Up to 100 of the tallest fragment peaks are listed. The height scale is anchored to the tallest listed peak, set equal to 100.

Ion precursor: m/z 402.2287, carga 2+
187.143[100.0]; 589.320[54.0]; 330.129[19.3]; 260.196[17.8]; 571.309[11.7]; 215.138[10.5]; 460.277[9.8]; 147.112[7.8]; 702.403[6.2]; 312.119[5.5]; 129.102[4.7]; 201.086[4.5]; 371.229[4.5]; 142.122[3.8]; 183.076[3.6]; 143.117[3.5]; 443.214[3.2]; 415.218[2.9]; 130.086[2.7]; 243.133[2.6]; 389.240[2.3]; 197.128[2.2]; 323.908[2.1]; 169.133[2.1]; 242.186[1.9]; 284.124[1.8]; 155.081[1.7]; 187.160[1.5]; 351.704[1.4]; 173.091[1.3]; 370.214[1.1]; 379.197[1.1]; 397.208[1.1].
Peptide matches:
1. TLEAELK [50%]
2. TIEAEIK [50%]
I/L variants: identical fragment masses.
Measured neutral mass: 802.443 Da
Ions assigned (top candidate):
- 147.112: y1
- 260.196: y2
- 389.240: y3
- 460.277: y4
- 589.320: y5
- 702.403: y6
- 351.704: y6^2+
- 215.138: b2
- 415.218: b4
- 129.102: y1-H2O
- 130.086: y1-NH3
- 242.186: y2-H2O
- 371.229: y3-H2O
- 571.309: y5-H2O
- 197.128: b2-H2O
- 397.208: b4-H2O
- 187.143: a2
- 173.091: internal-EA-CO
- 183.076: internal-EA-H2O
- 201.086: internal-EA
- 243.133: internal-LE
- 312.119: internal-EAE-H2O
- 330.129: internal-EAE
- 443.214: internal-LEAE

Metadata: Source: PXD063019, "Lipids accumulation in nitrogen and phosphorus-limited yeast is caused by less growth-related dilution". The study's record names Yarrowia lipolytica and Rhodotorula toruloides. Sample conditions: strain: IFO0880; material: cells; method: label-free data-dependent acquisition, Orbitrap Fusion Lumos. The digesting enzyme was trypsin. Ion dissociation was performed by HCD.